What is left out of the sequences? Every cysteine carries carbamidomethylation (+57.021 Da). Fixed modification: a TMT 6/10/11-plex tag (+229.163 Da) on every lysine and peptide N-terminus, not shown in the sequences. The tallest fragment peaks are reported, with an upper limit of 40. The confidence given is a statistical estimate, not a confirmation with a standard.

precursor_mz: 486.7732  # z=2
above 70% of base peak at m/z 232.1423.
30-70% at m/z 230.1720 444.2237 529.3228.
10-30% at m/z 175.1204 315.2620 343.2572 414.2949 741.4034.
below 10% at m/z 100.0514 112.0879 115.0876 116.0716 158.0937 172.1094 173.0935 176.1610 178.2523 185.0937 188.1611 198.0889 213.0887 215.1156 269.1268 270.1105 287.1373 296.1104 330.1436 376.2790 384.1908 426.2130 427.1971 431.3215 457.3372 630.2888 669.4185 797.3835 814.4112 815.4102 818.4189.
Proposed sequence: IADPDGR
Confidence: 0.98
Modifications: only the fixed ones
Precursor error: +8.2 ppm
Explained intensity: 86%
Bonds covered: 5 of 6
From protein: Putative cell wall binding repeat 2-containing protein (Dhaf_1722, B8FPV4)
Precursor neutral mass: 971.532 Da
Stretches of unproven order: P4-D5
Fragment ions: y2 at 232.1423, b3 at 529.3228, y4 at 444.2237, cleaved tag at 230.1720, b1 at 343.2572, b5 at 741.4034, a1 at 315.2620, y1 at 175.1204, b2 at 414.2949, y1-17 at 158.0937, y2-17 at 215.1156, y4-17 at 427.1971, DP internal at 213.0887, y3-17 at 330.1436, imm R-17 at 112.0879, y6 at 630.2888, DP-28 internal at 185.0937, PDG internal at 270.1105, y4-18 at 426.2130

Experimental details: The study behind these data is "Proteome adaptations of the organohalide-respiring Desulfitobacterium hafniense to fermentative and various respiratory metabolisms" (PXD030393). The sample material stems from Desulfitobacterium hafniense DCB-2. Enzyme: trypsin. The mass spectrometer used was Orbitrap Fusion Lumos, with HCD as the fragmentation method.